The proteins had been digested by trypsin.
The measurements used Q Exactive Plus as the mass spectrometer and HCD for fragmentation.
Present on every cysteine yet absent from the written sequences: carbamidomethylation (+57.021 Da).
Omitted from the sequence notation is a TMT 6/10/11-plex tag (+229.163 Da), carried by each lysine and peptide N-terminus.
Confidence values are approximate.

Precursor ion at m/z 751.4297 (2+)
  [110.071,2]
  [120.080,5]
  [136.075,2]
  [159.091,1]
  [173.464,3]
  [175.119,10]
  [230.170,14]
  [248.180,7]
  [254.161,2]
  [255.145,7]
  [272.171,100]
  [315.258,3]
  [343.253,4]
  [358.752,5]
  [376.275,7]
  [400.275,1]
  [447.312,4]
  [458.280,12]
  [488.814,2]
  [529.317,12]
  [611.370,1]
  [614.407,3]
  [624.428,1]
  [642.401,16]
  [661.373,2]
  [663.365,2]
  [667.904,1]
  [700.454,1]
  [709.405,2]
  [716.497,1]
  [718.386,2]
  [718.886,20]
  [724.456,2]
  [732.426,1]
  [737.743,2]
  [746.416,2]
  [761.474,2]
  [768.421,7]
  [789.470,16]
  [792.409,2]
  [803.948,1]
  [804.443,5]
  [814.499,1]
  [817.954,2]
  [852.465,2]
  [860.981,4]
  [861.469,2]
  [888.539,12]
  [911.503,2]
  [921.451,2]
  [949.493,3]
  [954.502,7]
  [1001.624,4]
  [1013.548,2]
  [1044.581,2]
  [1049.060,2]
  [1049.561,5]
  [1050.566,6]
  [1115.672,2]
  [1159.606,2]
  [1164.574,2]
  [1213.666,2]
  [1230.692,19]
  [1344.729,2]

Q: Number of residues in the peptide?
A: Number of residues: 11.

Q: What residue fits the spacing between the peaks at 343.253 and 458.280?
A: The spacing of 115.027 matches aspartate (D), whose residue mass is 115.027.

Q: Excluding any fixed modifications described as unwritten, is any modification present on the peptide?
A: No modifications to list.

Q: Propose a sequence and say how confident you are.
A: IDAIFVLNDPR
Chance of being right: 99%

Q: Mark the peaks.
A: 175.119 y1 +R, 272.171 y2 +P, 1044.581 y9, 1159.606 y10 +D, 343.253 b1 +I, 458.280 b2 +D, 529.317 b3 +A, 642.401 b4 +I, 789.470 b5 +F, 888.539 b6 +V, 1001.624 b7 +L, 1115.672 b8 +N, 1230.692 b9 +D, 254.161 y2-H2O, 255.145 y2-NH3, 1213.666 b9-NH3, 315.258 a1, 614.407 a4, 761.474 a5, 120.080 Imm-F, 230.170 tag ion

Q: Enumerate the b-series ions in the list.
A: b1, b2, b3, b4, b5, b6, b7, b8 and b9.

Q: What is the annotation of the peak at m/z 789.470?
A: The ion observed at m/z 789.470 is b5. It represents the first 5 residues (IDAIF), charge 1+.

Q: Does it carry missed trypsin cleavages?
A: There are none.